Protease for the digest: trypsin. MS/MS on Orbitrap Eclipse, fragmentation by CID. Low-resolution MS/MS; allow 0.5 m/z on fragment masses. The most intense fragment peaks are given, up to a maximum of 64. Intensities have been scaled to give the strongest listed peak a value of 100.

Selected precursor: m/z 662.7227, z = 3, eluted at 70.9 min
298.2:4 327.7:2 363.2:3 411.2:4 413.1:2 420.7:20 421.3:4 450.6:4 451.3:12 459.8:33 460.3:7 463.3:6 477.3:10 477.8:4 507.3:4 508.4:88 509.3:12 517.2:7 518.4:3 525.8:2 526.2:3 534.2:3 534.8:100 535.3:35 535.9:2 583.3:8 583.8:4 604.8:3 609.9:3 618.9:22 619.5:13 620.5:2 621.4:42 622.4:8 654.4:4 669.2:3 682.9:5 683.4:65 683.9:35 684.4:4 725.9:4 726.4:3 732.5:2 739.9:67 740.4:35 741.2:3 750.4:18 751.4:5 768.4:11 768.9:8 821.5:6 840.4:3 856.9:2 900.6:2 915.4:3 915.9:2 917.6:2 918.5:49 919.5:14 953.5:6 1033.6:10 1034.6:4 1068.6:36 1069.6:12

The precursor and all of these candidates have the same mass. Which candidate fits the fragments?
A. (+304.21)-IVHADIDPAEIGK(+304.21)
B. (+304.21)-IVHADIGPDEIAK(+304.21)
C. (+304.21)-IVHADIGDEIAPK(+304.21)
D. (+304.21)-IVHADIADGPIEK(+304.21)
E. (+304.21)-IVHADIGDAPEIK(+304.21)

The answer is (+304.21)-IVHADIDPAEIGK(+304.21), option A. Ion types: b and y; matched: 25 for A, 13 for B, 15 for C, 12 for D and 12 for E.

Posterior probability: 99%
Fragment annotation: 534.8 is b7^2 | 508.4 is y2 | 739.9 is b11^2 | 683.4 is b10^2 | 918.5 is y6 | 621.4 is y3 | 1068.6 is b7 | 459.8 is y6^2 | 618.9 is b9^2 | 420.7 is b5^2 | 750.4 is y4 | 919.5 is y6 M+1 | 1069.6 is b7 M+1 | 509.3 is y2 M+1 | 451.3 is y1 | 768.4 is b12^2 | 477.3 is b6^2 | 1033.6 is y7 | 622.4 is y3 M+1 | 583.3 is b8^2 | 953.5 is b6 | 821.5 is y5 | 751.4 is y4 M+1 | 654.4 is b3 | 1034.6 is y7 M+1 | 411.2 is y5^2 | 363.2 is b4^2 | 840.4 is b5